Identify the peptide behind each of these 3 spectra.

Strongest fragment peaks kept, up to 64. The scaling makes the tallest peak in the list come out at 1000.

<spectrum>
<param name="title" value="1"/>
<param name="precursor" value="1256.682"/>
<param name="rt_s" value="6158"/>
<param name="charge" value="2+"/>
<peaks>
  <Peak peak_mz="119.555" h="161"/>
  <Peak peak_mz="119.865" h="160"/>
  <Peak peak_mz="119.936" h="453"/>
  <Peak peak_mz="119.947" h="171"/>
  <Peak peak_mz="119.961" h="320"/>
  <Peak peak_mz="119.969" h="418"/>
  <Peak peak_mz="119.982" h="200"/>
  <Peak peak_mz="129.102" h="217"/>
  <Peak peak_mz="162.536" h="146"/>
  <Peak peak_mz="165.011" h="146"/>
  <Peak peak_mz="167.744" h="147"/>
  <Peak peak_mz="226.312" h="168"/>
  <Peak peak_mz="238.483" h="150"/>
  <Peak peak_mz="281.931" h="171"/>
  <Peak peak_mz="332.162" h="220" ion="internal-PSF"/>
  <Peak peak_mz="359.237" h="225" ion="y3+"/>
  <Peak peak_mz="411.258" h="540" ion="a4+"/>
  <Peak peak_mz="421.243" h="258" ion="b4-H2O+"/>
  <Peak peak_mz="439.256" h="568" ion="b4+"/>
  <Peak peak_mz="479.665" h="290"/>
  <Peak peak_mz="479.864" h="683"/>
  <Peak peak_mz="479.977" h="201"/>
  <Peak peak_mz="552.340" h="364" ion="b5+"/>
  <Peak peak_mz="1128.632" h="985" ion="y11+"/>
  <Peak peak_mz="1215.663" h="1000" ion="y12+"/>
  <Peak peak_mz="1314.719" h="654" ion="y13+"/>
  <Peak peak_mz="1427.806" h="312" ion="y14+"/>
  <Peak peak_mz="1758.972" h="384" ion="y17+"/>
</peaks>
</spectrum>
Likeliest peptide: [Gln->pyro-Glu]-QITIIDSPSFIVSPLNSSSALALR
Match confidence: 0.90
Molecular formula: C113H186N28O36 | Bond coverage: 8 of 23 | Taxon: Homo sapiens

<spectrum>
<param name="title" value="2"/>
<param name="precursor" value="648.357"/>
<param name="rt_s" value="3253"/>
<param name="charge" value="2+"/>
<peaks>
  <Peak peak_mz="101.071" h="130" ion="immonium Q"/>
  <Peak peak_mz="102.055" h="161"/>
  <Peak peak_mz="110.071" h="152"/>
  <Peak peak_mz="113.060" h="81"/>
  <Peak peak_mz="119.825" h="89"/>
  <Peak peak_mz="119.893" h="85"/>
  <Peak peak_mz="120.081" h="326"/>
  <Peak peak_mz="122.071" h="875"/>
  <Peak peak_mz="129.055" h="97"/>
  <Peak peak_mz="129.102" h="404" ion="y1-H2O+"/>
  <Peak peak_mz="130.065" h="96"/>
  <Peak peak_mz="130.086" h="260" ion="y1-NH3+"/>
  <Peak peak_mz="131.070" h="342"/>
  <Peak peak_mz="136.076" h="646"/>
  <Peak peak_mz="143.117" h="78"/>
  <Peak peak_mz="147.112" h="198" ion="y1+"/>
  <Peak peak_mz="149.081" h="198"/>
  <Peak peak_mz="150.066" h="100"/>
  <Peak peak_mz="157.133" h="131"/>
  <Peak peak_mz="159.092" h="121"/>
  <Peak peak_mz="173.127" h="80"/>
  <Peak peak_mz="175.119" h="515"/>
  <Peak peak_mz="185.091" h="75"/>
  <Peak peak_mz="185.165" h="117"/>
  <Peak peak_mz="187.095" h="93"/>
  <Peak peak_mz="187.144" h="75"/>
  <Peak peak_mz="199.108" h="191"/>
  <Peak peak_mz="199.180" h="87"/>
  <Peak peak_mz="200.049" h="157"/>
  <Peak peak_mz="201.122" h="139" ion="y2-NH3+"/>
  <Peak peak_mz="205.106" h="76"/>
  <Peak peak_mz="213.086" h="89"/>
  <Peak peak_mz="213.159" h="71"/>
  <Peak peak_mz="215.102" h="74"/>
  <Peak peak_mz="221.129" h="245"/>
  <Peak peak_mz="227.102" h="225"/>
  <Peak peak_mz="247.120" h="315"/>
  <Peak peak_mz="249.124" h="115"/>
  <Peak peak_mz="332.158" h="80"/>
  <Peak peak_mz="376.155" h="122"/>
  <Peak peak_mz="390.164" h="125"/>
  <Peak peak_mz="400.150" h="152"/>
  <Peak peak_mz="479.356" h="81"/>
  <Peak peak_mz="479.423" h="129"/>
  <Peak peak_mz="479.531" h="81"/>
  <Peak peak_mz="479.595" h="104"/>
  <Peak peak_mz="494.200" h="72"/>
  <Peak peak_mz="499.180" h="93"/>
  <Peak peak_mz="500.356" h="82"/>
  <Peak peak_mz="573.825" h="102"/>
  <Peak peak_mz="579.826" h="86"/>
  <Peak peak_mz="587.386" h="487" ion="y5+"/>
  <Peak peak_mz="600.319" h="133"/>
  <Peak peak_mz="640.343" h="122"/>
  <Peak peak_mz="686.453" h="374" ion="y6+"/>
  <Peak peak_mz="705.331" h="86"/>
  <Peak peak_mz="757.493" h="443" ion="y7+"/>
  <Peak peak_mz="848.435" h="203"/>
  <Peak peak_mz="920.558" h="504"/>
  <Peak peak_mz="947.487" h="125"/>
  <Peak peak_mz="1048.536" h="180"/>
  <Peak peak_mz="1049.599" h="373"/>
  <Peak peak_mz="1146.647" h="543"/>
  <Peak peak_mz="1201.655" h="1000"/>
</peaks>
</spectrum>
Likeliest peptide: [Gln->pyro-Glu]-QQNNAAVKIQAK
Match confidence: 0.90
Molecular formula: C55H94N18O18 | Bond coverage: 4 of 11 | Taxon: Homo sapiens

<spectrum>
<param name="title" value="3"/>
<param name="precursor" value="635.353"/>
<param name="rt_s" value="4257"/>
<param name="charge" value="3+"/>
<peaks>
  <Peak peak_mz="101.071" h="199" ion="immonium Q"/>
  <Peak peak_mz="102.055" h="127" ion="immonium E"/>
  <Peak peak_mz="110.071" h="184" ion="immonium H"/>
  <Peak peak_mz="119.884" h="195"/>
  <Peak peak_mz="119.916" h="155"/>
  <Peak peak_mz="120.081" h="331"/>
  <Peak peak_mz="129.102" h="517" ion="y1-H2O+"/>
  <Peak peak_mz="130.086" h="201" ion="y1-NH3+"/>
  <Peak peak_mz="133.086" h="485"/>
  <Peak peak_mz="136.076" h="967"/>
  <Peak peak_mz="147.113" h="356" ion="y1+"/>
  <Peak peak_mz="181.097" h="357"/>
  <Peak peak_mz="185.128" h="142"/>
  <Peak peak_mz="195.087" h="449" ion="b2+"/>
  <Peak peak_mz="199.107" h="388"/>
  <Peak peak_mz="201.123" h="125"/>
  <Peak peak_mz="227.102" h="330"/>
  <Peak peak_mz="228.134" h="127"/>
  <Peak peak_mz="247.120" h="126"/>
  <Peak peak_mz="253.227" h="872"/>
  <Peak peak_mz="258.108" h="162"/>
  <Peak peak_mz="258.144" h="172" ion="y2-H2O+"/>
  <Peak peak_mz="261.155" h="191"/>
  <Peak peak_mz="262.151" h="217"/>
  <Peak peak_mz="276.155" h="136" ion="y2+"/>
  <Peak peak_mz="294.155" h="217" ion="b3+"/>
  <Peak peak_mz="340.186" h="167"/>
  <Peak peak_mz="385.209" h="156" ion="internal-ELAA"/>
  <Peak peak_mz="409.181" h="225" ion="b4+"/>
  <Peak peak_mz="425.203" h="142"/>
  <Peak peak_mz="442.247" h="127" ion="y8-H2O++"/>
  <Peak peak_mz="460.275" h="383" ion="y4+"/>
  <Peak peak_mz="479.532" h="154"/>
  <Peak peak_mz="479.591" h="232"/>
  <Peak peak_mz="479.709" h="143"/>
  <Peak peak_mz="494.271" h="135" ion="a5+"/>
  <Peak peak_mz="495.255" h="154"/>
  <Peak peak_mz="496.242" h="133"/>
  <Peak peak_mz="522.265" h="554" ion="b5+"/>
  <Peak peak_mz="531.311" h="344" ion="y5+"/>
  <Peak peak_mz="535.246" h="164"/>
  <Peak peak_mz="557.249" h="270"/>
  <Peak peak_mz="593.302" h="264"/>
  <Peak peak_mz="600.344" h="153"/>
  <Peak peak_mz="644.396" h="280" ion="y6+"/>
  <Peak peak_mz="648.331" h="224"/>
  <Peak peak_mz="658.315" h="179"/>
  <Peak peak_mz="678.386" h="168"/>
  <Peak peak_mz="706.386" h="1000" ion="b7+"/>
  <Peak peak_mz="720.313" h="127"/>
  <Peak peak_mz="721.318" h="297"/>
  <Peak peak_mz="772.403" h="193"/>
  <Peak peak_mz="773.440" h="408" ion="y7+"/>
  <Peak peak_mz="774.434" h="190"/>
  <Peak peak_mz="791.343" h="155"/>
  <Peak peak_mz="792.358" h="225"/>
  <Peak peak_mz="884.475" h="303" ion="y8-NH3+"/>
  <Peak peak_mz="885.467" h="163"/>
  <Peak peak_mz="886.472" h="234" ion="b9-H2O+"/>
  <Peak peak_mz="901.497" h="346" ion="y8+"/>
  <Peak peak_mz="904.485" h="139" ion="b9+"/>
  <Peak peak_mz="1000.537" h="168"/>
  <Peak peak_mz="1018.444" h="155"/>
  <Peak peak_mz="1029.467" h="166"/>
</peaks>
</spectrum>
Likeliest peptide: GHVDILAPTVQELAALEK
Match confidence: 0.99
Molecular formula: C85H142N22O27 | Bond coverage: 13 of 17 | Taxon: Homo sapiens

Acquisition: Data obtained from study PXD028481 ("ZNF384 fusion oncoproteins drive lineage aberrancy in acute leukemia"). Sample origin: Homo sapiens. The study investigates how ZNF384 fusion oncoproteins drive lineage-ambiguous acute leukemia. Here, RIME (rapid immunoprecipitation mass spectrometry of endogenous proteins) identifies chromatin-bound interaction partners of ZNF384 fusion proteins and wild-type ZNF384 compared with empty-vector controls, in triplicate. Sample details: extract: RIME chromatin immunoprecipitation. The enzyme used for digestion was trypsin. Mass spectrometer Q Exactive, fragmentation HCD.